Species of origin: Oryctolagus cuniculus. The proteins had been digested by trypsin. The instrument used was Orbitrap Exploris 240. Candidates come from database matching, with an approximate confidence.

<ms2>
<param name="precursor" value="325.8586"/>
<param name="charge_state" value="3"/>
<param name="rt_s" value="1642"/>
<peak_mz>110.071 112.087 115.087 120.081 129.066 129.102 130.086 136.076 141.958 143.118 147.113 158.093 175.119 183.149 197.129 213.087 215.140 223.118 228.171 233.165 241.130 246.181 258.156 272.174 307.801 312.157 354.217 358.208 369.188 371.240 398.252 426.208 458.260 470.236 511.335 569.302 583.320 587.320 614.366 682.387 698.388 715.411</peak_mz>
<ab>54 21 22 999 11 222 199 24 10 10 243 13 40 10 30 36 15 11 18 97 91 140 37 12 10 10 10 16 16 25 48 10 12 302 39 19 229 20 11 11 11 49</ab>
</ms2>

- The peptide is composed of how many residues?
  8 residues.

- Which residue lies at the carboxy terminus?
  Lysine (K).

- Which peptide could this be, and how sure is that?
  FITRPDVK 99%

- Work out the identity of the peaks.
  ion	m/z
imm(R-NH3)	112.087
imm(F)	120.081
y1-H2O+	129.102
y1-NH3+	130.086
y1+	147.113
internal-IT-H2O	197.129
internal-PD	213.087
internal-IT	215.140
y2-H2O+	228.171
a2+	233.165
y2+	246.181
internal-TR	258.156
internal-PDV	312.157
y6++	358.208
internal-RPD	369.188
internal-ITR	371.240
y4+	458.260
internal-TRPD	470.236
y5+	614.366
y6-NH3+	698.388
y6+	715.411

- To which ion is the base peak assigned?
  Peak at m/z 120.081, assigned imm(F): the immonium ion of phenylalanine.

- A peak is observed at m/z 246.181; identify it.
  The ion y2+ accounts for m/z 246.181: the last 2 residues (VK), charge 1+.

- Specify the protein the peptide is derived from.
  Tubulin-specific chaperone D (TBCD, G1SH86), residues 214 to 221.

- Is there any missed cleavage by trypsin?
  Count: 0.